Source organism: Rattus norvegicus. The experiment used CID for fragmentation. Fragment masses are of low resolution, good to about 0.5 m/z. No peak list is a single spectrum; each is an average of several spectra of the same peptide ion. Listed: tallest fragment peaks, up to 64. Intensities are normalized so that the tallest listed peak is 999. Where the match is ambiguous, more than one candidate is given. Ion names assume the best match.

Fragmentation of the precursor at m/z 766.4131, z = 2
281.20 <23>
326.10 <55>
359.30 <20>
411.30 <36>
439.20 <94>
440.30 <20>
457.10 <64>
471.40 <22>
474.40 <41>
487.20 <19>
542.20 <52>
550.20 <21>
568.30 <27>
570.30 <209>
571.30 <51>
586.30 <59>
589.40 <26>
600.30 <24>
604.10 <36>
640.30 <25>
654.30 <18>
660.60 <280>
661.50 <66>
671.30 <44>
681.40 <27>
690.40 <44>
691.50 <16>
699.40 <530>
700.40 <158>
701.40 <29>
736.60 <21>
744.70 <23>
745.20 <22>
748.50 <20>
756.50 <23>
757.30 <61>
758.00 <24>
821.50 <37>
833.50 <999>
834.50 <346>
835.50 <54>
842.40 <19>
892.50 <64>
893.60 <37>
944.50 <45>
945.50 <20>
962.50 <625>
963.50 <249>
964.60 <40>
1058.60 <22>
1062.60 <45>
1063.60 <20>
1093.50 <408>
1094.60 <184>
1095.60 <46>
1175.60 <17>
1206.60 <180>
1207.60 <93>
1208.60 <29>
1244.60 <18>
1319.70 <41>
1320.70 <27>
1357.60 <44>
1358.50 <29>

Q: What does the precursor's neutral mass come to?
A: Applying (m/z − 1.00728) × 2 yields 1530.812 Da.

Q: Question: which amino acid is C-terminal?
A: Arginine, R.

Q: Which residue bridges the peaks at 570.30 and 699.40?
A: Peak-to-peak difference 129.10; matches glutamate (E), residue mass 129.04.

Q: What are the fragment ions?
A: b3 at 326.10, y3 at 359.30, a4 at 411.30, b4 at 439.20, b4 13C at 440.30, y4 at 474.40, b5 at 570.30, y5 at 589.40, y11++ at 660.60, b6-H2O at 681.40, b6 at 699.40, b6 13C at 700.40, y7 at 833.50, y7 13C at 834.50, y8-H2O at 944.50, y8 at 962.50, y8 13C at 963.50, b9 at 1058.60, y9 at 1093.50, y9 13C at 1094.60, y10 at 1206.60, y10 13C at 1207.60, b11 at 1244.60, y11 at 1319.70, y11 13C at 1320.70, b12 at 1357.60, b12 13C at 1358.50

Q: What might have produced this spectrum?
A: LVILMEPFDDALR
Estimated confidence: 99%

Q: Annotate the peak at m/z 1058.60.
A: The m/z 1058.60 peak is b9, meaning the first 9 residues (LVILMEPFD), charge 1+.

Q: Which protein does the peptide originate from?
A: Long-chain-fatty-acid--CoA ligase 6 (Acsl6, P33124), residues 223 to 235.